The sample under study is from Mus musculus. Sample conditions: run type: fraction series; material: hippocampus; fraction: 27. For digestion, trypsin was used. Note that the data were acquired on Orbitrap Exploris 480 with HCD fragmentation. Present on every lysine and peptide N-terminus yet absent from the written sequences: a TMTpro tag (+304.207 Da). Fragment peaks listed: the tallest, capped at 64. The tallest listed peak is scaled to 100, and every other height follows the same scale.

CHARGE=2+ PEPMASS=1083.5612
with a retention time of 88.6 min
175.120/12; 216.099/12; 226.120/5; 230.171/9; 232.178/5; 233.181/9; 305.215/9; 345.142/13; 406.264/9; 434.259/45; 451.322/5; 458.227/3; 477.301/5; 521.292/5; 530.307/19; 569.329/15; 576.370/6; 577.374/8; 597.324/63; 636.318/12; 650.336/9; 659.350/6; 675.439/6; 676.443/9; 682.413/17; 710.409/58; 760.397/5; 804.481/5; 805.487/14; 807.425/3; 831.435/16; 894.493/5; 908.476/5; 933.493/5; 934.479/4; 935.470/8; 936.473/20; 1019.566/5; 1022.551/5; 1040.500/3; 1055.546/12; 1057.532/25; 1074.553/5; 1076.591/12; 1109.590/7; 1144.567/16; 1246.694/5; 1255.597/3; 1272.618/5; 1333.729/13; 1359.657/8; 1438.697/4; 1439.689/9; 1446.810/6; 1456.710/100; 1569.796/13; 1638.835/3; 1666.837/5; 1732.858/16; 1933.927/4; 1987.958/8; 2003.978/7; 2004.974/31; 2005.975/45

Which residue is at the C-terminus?
R = arginine.

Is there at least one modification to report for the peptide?
Negative.

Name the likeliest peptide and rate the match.
EYLPSQSPEATELQNR
Conf.: high

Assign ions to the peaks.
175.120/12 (y1); 216.099/12 (SQ internal); 226.120/5 (?); 230.171/9 (?); 232.178/5 (?); 233.181/9 (?); 305.215/9 (intact tag); 345.142/13 (?); 406.264/9 (a1); 434.259/45 (b1); 451.322/5 (?); 458.227/3 (?); 477.301/5 (?); 521.292/5 (?); 530.307/19 (y4); 569.329/15 (a2); 576.370/6 (?); 577.374/8 (?); 597.324/63 (b2); 636.318/12 (?); 650.336/9 (?); 659.350/6 (y5); 675.439/6 (?); 676.443/9 (?); 682.413/17 (a3); 710.409/58 (b3); 760.397/5 (y6); 804.481/5 (?); 805.487/14 (?); 807.425/3 (?); 831.435/16 (y7); 894.493/5 (b5); 908.476/5 (?); 933.493/5 (?); 934.479/4 (?); 935.470/8 (?); 936.473/20 (?); 1019.566/5 (?); 1022.551/5 (b6); 1040.500/3 (y9-NH3); 1055.546/12 (?); 1057.532/25 (y9); 1074.553/5 (p-H2O 2+); 1076.591/12 (?); 1109.590/7 (b7); 1144.567/16 (y10); 1246.694/5 (?); 1255.597/3 (y11-NH3); 1272.618/5 (y11); 1333.729/13 (?); 1359.657/8 (y12); 1438.697/4 (y13-H2O); 1439.689/9 (y13-NH3); 1446.810/6 (?); 1456.710/100 (y13); 1569.796/13 (y14); 1638.835/3 (?); 1666.837/5 (?); 1732.858/16 (y15); 1933.927/4 (?); 1987.958/8 (?); 2003.978/7 (?); 2004.974/31 (?); 2005.975/45 (?)